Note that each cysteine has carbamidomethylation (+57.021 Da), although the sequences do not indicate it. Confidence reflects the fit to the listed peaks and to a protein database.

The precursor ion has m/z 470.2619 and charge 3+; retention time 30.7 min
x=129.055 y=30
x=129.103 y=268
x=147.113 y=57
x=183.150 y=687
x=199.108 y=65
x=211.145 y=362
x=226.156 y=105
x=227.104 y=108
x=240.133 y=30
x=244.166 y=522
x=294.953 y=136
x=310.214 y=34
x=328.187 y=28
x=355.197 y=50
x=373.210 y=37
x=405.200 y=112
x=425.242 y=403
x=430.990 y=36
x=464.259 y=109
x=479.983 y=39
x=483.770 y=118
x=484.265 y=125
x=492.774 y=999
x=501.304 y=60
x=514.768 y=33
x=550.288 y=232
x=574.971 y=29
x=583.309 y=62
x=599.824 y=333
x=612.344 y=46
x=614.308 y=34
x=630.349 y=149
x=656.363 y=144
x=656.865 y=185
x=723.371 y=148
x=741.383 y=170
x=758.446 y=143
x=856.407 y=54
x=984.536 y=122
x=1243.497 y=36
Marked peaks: y8++ (492.774), a2 (183.150), y2 (244.166), b4 (425.242), b2 (211.145), y10++ (599.824), y1-H2O (129.103), y9++ (550.288), y11++ isotope (656.865), int. PEKEKE (741.383), y5 (630.349), y11++ (656.363), y6 (758.446), y8-NH3++ (484.265), y8 (984.536), y8-H2O++ (483.770), precursor-H2O+++ (464.259), int. PE (227.104), y2-H2O (226.156), int. PE-CO (199.108), b10++ (583.309), y4 (501.304), y1 (147.113), y3-H2O (355.197), y5-H2O (612.344), y3 (373.210), b3 (310.214), int. IVD (328.187)
Proposed peptide: PIVDPEKEKEPK, almost certain
Matched intensity: 89% | Backbone bonds with an ion: 10 of 11 | Protein's organism: Homo sapiens | Stretches of unproven order: P5-E6

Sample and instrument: Sample organism: Homo sapiens. Fragmentation method: HCD.